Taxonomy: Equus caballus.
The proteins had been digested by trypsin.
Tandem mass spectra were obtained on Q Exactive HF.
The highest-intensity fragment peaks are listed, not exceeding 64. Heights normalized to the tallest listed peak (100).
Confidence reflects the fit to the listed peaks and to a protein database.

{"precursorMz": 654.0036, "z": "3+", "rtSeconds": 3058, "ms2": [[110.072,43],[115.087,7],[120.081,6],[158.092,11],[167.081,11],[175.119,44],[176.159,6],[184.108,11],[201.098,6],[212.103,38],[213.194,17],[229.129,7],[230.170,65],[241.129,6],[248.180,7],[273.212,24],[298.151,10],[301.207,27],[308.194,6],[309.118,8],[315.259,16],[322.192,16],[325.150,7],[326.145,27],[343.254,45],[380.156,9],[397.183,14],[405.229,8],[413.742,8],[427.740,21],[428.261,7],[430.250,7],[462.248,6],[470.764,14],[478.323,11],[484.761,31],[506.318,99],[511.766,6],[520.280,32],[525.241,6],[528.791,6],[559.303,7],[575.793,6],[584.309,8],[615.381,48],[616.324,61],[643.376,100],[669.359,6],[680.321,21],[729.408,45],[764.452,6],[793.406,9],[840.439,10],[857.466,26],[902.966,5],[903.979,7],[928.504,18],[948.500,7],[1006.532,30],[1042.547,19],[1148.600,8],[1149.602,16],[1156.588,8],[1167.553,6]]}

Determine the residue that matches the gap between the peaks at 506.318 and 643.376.
The spacing comes out at 137.058. That corresponds to histidine (H), residue mass 137.059.

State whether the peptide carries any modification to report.
Yes, the following: a TMT 6/10/11-plex tag on the N-terminus and oxidation on M11.

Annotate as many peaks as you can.
| m/z | ion |
|---|---|
| 110.07 | Imm-H |
| 158.09 | y1-NH3 |
| 175.12 | y1 |
| 184.11 | internal PN-CO |
| 212.10 | internal PN |
| 230.17 | whole tag |
| 315.26 | a1 |
| 322.19 | b3^2 |
| 326.15 | internal PNN |
| 343.25 | b1 |
| 397.18 | internal PNNA |
| 405.23 | y3 |
| 427.74 | b5^2 |
| 478.32 | a2 |
| 484.76 | b6^2 |
| 506.32 | b2 |
| 511.77 | b7-NH3^2 |
| 520.28 | b7^2 |
| 525.24 | internal PNNAQ |
| 559.30 | y5-CH4SO |
| 575.79 | b8-NH3^2 |
| 584.31 | b8^2 |
| 615.38 | a3 |
| 616.32 | y6-CH4SO |
| 643.38 | b3 |
| 669.36 | b10^2 |
| 680.32 | y6 |
| 729.41 | y7-CH4SO |
| 793.41 | y7 |
| 857.47 | y8-CH4SO |
| 928.50 | y9-CH4SO |
| 1042.55 | y10-CH4SO |
| 1149.60 | b8-H2O |
| 1156.59 | y11-CH4SO |

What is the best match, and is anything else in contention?
(tmt)-LYHPNNAQLGM(ox)AVMR
Confidence: 85%
Not ruled out: (tmt)-LYHPNNAQLGMAVM(ox)R (prob. 10%)

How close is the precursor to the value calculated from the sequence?
Theoretical m/z 654.0080; mass error -6.7 ppm.

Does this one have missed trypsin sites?
None present.